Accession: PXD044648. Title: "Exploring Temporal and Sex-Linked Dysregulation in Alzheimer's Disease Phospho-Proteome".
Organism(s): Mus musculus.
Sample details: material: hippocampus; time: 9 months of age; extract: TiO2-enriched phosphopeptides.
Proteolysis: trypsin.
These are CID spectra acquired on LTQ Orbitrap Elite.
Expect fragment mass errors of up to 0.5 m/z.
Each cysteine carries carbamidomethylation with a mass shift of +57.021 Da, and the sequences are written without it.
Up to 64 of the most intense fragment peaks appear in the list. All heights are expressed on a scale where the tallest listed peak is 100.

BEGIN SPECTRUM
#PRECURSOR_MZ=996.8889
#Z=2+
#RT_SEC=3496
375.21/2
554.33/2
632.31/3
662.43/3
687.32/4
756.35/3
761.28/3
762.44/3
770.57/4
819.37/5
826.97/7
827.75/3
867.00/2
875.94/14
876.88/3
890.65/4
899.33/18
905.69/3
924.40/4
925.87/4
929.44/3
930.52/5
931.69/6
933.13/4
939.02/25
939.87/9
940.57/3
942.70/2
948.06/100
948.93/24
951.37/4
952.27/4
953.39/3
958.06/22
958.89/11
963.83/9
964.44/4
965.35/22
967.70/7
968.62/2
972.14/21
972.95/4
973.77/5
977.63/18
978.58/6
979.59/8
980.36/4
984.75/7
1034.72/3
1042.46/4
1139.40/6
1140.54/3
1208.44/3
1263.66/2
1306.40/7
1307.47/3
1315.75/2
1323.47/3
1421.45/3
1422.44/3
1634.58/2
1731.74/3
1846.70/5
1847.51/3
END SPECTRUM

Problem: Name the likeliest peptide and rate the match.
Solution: LELSEDS[+79.9663]PNS[+79.9663]EQELDK (firm)

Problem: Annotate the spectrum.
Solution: 375.21 y3, 632.31 y5, 761.28 y6, 1042.46 y8, 1139.40 y9, 1306.40 y10, 1421.45 y11, 819.37 y13++, 875.94 y14++, 687.32 b6, 951.37 b8, 1731.74 b14, 1846.70 b15, 1208.44 y10-H3PO4, 1323.47 y11-H3PO4, 662.43 y11-H3PO4++, 826.97 y14-H3PO4++, 554.33 b5-H2O, 756.35 b7-H3PO4, 1263.66 b11-H3PO4, 948.06 parent-H3PO4++, 1140.54 y9 M+1, 1307.47 y10 M+1, 1422.44 y11 M+1, 1847.51 b15 M+1

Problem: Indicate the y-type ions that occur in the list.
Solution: y3, y5, y6, y8, y9, y10, y11, y13 and y14.

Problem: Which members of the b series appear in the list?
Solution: b6, b8, b14 and b15.

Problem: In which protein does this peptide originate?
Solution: Sickle tail protein (Skt, A2AQ25), residues 1029 to 1044; the same sequence is also encoded elsewhere (other genes: 1).